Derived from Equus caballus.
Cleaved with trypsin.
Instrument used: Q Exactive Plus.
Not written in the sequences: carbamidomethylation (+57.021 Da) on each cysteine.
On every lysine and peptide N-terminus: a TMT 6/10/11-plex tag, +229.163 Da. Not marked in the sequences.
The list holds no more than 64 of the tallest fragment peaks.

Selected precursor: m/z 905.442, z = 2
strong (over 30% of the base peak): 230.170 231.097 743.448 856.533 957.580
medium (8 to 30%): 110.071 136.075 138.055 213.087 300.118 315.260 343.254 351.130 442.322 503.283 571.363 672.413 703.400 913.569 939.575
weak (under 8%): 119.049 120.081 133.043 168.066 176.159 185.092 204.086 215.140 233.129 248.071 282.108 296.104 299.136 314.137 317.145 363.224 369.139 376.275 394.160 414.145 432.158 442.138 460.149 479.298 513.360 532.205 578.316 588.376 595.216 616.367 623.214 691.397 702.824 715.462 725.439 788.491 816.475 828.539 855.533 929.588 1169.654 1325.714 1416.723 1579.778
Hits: {"IVETALTPDSCYPD": "99%"}
Elemental formula: C76[13C]4H125N16[15N]O28S | Calculated monoisotopic mass: 1808.8705 Da | Precursor neutral mass: 1808.869 Da | Order not shown by the fragments: P8-D9, S10-C11, P13-D14
What each peak is: {"231.097": "y2", "957.580": "b7", "230.170": "whole tag", "856.533": "b6", "743.448": "b5", "136.075": "imm. Y", "343.254": "b1", "213.087": "y2-H2O", "672.413": "b4", "571.363": "b3", "300.118": "int. PDS", "315.260": "a1", "442.322": "b2", "939.575": "b7-H2O", "394.160": "y3", "725.439": "b5-H2O", "282.108": "int. PDS-H2O", "133.043": "imm. C(cam)", "460.149": "int. PDSC", "828.539": "a6", "929.588": "a7", "1416.723": "b11", "1169.654": "b9", "248.071": "int. SC", "314.137": "int. TPD", "623.214": "y5-H2O", "1579.778": "b12", "215.140": "int. LT"}